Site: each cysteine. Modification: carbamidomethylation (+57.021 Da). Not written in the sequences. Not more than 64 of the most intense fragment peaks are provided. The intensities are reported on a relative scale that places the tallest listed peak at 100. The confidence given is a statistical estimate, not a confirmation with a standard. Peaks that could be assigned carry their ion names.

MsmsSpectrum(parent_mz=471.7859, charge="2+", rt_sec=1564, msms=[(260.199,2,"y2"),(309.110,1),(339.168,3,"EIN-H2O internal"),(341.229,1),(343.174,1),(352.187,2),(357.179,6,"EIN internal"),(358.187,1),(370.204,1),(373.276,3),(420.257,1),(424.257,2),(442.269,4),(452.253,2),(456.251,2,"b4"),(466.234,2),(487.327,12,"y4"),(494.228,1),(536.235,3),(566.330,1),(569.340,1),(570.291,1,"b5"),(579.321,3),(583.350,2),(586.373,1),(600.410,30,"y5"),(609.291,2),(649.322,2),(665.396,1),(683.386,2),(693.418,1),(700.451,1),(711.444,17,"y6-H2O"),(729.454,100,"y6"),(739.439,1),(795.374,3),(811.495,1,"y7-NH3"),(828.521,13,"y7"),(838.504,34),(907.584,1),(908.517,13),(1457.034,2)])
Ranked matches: {"NVEINILK": "near certain"}
Mods: none
Monoisotopic mass: 941.5546 Da
Mass error: +2.8 ppm
Intensity explained: 66%
Bond coverage: 6 of 7
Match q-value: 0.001
Measured neutral mass: 941.557 Da
Specificity: one end was not made by the enzyme

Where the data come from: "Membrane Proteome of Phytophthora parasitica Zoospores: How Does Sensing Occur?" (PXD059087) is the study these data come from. The biological material was derived from Phytophthora nicotianae. Sample conditions: material: zoospore flagella membrane fraction; time: zoospore stage; medium: V8 liquid medium, then 2% water agar for 7 days, zoospores released in water; extract: membrane-enriched (Mem-PER), SDS-PAGE gel band in-gel tryptic digest. Proteins were cut into peptides with trypsin. Mass spectrometer used: timsTOF Pro.